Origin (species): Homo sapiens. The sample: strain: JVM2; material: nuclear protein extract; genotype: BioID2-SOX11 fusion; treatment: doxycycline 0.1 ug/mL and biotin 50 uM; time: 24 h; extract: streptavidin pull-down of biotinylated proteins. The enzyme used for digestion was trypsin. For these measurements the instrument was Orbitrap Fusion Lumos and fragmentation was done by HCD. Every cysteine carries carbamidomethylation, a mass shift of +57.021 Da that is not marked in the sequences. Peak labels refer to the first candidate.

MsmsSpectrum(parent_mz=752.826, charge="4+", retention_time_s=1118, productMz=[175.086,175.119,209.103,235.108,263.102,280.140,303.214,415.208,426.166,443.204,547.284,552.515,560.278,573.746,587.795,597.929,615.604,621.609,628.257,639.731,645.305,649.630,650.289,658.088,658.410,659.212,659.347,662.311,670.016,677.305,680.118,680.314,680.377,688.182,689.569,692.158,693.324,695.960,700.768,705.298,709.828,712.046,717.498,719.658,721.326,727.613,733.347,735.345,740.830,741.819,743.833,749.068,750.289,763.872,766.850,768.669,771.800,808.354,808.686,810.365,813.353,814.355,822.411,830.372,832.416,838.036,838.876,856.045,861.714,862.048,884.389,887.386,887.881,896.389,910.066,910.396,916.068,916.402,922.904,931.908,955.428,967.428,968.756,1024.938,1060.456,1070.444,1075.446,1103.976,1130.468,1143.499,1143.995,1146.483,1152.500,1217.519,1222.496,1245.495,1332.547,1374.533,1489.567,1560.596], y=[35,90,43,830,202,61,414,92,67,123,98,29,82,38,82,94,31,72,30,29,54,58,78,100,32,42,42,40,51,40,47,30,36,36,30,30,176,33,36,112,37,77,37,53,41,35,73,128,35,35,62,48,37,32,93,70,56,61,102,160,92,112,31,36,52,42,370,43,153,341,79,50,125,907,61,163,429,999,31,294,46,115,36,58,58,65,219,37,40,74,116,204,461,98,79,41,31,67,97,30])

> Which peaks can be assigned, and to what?
y26 3+ M+1	916.402
y16 2+	896.389
a2	235.108
y22 2+	1152.500
y26 3+	916.068
y2	303.214
y15 2+	838.876
y25 3+ M+1	862.048
y17 2+	931.908
b10	1075.446
b11	1146.483
b2	263.102
y14 2+	810.365
y25 3+	861.714
y16-NH3 2+	887.881
int(YAAH)	443.204
y22-NH3 2+	1143.995
y18 2+	967.428
b6	705.298
y23 3+	814.355
y4	547.284
b12	1217.519
y16 3+	597.929
y13 2+	766.850
y1	175.119
y10 2+	587.795
b24-H2O 2+	1222.496
y22-H2O 2+	1143.499
y6	733.347
y17 3+	621.609
y22 3+	768.669
b3	426.166
int(AAH)	280.140
y20 2+	1060.456
y19 2+	1024.938
y11 2+	645.305
y7	832.416
y16-H2O 2+	887.386
int(AH)	209.103
y24 3+	838.036
a6	677.305
y5	662.311
b11 2+	573.746
y12 2+	709.828
y21 2+	1103.976
b13	1332.547
y17-H2O 2+	922.904

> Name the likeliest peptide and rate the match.
DFYAAHPSADAAN[Deamidated]GSNEDRGEVADEDKR
Confidence: 0.99
Could also be: none found

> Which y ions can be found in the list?
y1, y2, y4, y5, y6, y7, y10, y11, y12, y13, y14, y15, y16, y17, y18, y19, y20, y21, y22, y23, y24, y25 and y26.

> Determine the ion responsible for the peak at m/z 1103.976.
The peak at m/z 1103.976 belongs to y21 2+, i.e. the last 21 residues (SADAANGSNEDRGEVADEDKR), charge 2+.

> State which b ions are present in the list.
b2, b3, b6, b10, b11, b12 and b13.

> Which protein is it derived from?
Polycomb complex protein BMI-1 (BMI1, P35226), residues 96 to 123.